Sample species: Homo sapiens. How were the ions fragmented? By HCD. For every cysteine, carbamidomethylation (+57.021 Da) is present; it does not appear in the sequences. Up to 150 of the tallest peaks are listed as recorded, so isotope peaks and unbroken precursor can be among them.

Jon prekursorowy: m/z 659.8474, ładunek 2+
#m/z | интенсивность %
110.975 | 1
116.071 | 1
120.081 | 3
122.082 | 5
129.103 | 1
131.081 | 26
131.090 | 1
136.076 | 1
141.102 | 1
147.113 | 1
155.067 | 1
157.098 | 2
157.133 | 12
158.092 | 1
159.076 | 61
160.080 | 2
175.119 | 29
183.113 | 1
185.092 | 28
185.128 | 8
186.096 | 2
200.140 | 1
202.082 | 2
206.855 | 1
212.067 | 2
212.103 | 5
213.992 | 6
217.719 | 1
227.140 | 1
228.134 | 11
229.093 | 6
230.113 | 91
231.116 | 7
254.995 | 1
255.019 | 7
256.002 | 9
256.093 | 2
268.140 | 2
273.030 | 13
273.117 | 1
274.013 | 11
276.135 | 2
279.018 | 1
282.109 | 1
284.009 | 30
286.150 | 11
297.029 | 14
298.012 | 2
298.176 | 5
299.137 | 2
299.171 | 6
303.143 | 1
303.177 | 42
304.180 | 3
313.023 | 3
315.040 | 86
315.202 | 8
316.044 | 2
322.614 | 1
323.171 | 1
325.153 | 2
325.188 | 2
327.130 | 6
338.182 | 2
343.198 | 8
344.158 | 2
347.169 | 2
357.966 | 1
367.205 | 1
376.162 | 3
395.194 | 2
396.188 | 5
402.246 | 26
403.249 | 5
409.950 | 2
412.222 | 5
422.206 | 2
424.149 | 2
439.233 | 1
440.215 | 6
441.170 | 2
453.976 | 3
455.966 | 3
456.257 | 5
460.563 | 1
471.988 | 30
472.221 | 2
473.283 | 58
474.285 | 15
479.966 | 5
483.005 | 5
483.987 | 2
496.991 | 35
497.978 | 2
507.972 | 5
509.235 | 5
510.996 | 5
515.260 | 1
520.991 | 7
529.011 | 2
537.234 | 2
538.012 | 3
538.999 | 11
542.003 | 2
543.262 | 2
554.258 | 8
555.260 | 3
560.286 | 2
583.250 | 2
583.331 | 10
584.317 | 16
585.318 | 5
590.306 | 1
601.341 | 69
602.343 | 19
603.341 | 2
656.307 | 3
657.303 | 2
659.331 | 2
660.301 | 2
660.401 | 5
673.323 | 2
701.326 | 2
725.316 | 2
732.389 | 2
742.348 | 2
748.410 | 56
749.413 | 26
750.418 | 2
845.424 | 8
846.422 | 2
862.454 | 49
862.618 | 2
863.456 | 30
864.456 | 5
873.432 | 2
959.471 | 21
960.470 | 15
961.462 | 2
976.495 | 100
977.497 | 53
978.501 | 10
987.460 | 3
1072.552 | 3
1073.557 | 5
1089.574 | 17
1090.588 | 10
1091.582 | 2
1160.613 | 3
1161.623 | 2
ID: SAALNNFQAVQR, 0.99
Molecular formula: C56H91N19O18
Calculated monoisotopic mass: 1317.6789 Da
Precursor error: +1.0 ppm
Explained intensity: 67%
Cleavages seen: 10 of 11
Observed mass: 1317.680 Da
Stretches of unproven order: S1-A2
Annotated peaks: 120.081 [Imm-F]; 131.081 [a2]; 157.133 [internal-AL-CO]; 158.092 [y1-NH3]; 159.076 [b2]; 160.080 [b2 iso1]; 175.119 [y1]; 185.128 [internal-AL]; 200.140 [internal-LN-CO]; 212.103 [b3-H2O]; 228.134 [internal-LN]; 229.093 [internal-NN]; 230.113 [b3]; 231.116 [b3 iso1]; 276.135 [internal-FQ]; 286.150 [y2-NH3]; 299.171 [internal-ALN]; 303.177 [y2]; 304.180 [y2 iso1]; 315.202 [a4]; 325.188 [b4-H2O]; 343.198 [b4]; 347.169 [internal-FQA]; 376.162 [internal-NNF]; 402.246 [y3]; 403.249 [y3 iso1]; 439.233 [b5-H2O]; 440.215 [b5-NH3]; 456.257 [y4-NH3]; 473.283 [y4]; 474.285 [y4 iso1]; 554.258 [b6-NH3]; 555.260 [b6-NH3 iso1]; 584.317 [y5-NH3]; 585.318 [y5-NH3 iso1]; 601.341 [y5]; 602.343 [y5 iso1]; 603.341 [y5 iso2]; 701.326 [b7-NH3]; 748.410 [y6]; 749.413 [y6 iso1]; 750.418 [y6 iso2]; 845.424 [y7-NH3]; 846.422 [y7-NH3 iso1]; 862.454 [y7]; 863.456 [y7 iso1]; 864.456 [y7 iso2]; 959.471 [y8-NH3]; 960.470 [y8-NH3 iso1]; 976.495 [y8]; 977.497 [y8 iso1]; 978.501 [y8 iso2]; 1072.552 [y9-NH3]; 1089.574 [y9]; 1160.613 [y10]; 1161.623 [y10 iso1]